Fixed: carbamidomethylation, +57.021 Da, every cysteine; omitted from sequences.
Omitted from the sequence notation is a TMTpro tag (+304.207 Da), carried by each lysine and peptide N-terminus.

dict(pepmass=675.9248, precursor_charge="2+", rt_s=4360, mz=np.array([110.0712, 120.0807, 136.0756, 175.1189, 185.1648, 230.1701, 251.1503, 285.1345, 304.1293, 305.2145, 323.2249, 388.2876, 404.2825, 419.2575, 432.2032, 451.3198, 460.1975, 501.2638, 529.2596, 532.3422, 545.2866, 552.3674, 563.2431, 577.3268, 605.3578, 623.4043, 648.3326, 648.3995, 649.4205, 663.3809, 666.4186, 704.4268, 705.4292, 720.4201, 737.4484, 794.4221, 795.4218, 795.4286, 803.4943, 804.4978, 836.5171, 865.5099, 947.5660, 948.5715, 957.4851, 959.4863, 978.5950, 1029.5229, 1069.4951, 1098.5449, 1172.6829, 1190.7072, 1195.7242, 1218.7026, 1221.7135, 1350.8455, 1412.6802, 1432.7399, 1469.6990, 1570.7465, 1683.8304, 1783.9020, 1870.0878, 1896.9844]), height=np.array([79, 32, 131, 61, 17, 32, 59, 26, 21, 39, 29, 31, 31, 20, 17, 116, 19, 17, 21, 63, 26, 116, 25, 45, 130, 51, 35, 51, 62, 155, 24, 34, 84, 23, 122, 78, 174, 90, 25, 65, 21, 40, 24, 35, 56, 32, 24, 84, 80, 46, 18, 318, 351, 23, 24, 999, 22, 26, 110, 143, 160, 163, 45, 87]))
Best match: VYVAQLVVR (90%)
Theoretical neutral mass: 1349.8356 Da | Error: -0.4 ppm | Explained intensity: 30% | Bond coverage: 6 of 8 | Measured neutral mass: 1349.835 Da | Residues the ladder does not order: Y2-V3
Identified fragments: 1350.8455 precursor, 136.0756 immonium Y, 737.4484 b4, 175.1189 y1, 648.3995 b3-H2O, 865.5099 b5, 305.2145 cleaved tag, 404.2825 b1, 978.5950 b6, 947.5660 y8, 666.4186 b3

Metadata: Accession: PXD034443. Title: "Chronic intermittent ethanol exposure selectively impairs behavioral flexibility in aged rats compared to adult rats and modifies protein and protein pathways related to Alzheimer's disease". Species sampled: Rattus norvegicus. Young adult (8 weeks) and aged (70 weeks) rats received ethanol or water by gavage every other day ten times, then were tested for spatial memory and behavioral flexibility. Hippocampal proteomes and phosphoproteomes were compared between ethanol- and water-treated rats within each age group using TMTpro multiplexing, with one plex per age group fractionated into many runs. Conditions of this sample: material: hippocampus; time: young adult (8 weeks old at start); tmt mix: ethanol gavage and water gavage rats; fraction: 18. Enzyme used for proteolysis: trypsin. Measurements were performed with Q Exactive HF as the instrument.